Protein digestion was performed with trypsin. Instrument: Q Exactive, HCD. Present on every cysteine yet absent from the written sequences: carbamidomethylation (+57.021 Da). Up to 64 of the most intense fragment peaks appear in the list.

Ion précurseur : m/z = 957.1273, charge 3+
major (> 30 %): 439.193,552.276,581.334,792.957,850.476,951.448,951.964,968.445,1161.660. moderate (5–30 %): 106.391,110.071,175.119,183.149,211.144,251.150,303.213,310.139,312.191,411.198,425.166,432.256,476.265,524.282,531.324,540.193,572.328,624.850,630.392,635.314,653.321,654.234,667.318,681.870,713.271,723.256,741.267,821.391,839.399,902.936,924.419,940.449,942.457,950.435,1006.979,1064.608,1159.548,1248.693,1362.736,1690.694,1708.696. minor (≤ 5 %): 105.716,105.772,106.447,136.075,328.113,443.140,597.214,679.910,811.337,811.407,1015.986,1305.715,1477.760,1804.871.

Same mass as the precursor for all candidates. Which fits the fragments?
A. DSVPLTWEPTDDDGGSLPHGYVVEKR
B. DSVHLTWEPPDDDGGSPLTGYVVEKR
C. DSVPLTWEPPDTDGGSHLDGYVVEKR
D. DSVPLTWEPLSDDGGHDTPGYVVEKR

Option B. Matched fragment ions of the b and y series: 6 for A, 27 for B, 6 for C and 6 for D.

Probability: 0.99
Matched peaks: [(175.119, "y1"), (303.213, "y2"), (432.256, "y3"), (531.324, "y4"), (630.392, "y5"), (850.476, "y7"), (476.265, "y8²⁺"), (1064.608, "y9"), (1161.660, "y10"), (581.334, "y10²⁺"), (1248.693, "y11"), (624.850, "y11²⁺"), (1305.715, "y12"), (1362.736, "y13"), (681.870, "y13²⁺"), (1477.760, "y14"), (1804.871, "y17"), (902.936, "y17²⁺"), (1015.986, "y19²⁺"), (1159.548, "y21²⁺"), (439.193, "b4"), (552.276, "b5"), (653.321, "b6"), (839.399, "b7"), (968.445, "b8"), (811.337, "b15²⁺"), (1708.696, "b16"), (572.328, "y10-H2O²⁺"), (942.457, "y18-H2O²⁺"), (1006.979, "y19-H2O²⁺"), (635.314, "b6-H2O"), (821.391, "b7-H2O"), (411.198, "b7-H2O²⁺"), (950.435, "b8-H2O"), (1690.694, "b16-H2O"), (524.282, "a5"), (811.407, "a7"), (940.449, "a8"), (183.149, "internal PL-CO"), (211.144, "internal PL"), (251.150, "internal HL"), (310.139, "internal PPD"), (312.191, "internal PLT"), (328.113, "internal PDD"), (425.166, "internal PPDD"), (443.140, "internal PDDD"), (540.193, "internal PPDDD"), (597.214, "internal PPDDDG"), (110.071, "H immonium"), (136.075, "Y immonium")]